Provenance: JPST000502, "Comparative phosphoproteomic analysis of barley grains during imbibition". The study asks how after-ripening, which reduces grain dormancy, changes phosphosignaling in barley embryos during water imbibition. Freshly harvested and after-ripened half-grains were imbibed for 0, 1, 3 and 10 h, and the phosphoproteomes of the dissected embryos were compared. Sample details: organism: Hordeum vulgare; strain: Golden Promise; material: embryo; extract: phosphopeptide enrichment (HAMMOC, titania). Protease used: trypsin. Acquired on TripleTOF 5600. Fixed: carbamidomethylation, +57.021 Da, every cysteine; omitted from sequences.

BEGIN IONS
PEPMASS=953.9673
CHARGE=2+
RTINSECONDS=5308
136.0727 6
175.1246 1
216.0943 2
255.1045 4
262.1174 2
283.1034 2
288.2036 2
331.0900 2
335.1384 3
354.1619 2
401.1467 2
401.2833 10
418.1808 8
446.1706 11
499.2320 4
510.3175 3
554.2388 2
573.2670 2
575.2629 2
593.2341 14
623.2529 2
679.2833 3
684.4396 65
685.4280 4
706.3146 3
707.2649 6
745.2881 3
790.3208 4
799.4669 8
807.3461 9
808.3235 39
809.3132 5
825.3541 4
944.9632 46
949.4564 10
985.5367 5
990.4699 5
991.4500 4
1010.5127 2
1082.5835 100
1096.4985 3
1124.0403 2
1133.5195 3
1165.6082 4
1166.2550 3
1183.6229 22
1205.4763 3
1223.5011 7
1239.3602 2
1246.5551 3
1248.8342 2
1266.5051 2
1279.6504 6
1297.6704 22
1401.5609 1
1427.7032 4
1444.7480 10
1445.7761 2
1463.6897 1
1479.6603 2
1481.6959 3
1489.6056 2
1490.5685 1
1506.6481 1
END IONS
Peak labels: 1082.58: y10 | 684.44: y6 | 944.96: parent-H2O(2+) | 808.32: b8-NH3 | 1297.67: y12 | 1183.62: y11 | 593.23: b6-NH3 | 446.17: b5-NH3 | 1444.75: y13 | 401.28: y3 | 807.35: b8-H2O | 799.47: y7 | 1223.50: b12 | 1279.65: y12-H2O | 985.54: y9 | 825.35: b8 | 1165.61: y11-H2O | 1427.70: y13-NH3 | 1205.48: b12-H2O | 283.10: b4-NH3 | 262.12: internal-FN | 288.20: y2 | 1489.61: b15-NH3 | 1506.65: b15
Putative IDs: {"QGGGYFNTPGEDPSVLLR": "firm"}
Mods: none | Calculated mass: 1905.9221 Da | Share of listed intensity explained: 76% | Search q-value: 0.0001 | Neutral mass: 1905.920 Da